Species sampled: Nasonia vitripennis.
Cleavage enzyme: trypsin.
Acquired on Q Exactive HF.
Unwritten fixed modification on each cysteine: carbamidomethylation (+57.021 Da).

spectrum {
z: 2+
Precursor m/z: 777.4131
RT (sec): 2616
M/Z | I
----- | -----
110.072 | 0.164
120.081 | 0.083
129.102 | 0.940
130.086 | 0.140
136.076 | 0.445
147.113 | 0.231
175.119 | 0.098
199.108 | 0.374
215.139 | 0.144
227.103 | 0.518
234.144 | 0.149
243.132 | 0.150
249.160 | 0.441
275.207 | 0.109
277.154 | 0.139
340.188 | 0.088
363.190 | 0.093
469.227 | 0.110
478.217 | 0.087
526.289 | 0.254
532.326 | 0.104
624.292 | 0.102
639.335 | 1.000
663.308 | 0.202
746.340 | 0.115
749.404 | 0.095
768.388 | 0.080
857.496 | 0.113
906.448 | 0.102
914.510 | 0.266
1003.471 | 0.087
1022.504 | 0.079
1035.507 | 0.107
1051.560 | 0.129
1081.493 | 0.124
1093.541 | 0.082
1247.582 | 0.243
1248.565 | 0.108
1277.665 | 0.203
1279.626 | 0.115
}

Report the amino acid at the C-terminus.
It is lysine (K).

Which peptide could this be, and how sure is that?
{"YLPEHGPLDAWKK": "99%"}

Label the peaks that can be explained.
imm(H) (110.07); y1-H2O (129.10); y1-NH3 (130.09); imm(Y) (136.08); y1 (147.11); int PE-CO (199.11); int PE (227.10); a2 (249.16); y2 (275.21); b2 (277.15); int LPE (340.19); y9++ (526.29); y4 (532.33); y11++ (639.34); y7 (857.50); y8 (914.51); b9 (1022.50); y9 (1051.56); b10 (1093.54); y11 (1277.67); b11 (1279.63)

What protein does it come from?
Large ribosomal subunit protein uL16 (100120189, A0A7M7GGK3), residues 199 to 211.

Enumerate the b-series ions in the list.
b2, b9, b10 and b11.